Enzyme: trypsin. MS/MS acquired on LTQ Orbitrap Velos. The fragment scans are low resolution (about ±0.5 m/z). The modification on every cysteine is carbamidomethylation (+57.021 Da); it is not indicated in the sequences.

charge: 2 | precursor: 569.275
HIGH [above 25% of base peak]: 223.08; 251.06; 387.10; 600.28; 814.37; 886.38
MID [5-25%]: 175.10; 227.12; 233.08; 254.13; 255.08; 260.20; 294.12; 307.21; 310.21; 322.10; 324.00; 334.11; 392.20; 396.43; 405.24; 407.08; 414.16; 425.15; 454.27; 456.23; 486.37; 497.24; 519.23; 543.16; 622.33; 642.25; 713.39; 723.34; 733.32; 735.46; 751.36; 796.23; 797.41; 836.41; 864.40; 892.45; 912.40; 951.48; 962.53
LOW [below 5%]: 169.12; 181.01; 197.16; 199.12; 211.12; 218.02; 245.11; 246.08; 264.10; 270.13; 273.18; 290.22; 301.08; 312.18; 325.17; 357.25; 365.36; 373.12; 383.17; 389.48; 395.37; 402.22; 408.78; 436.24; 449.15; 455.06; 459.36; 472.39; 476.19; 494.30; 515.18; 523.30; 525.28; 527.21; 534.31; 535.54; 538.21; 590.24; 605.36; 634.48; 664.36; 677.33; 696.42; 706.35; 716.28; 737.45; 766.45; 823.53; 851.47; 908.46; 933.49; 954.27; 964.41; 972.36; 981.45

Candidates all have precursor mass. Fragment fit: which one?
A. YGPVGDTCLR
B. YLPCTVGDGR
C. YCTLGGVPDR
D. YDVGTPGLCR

Candidate C.

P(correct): 99%
Annotated peaks:
ion	m/z
y1	175.10
b2	324.00
y3	387.10
b3-H2O	407.08
b3	425.15
y4	486.37
y5-H2O	525.28
b4	538.21
y5	543.16
y6	600.28
y7	713.39
a7	723.34
b7-H2O	733.32
b7	751.36
y8	814.37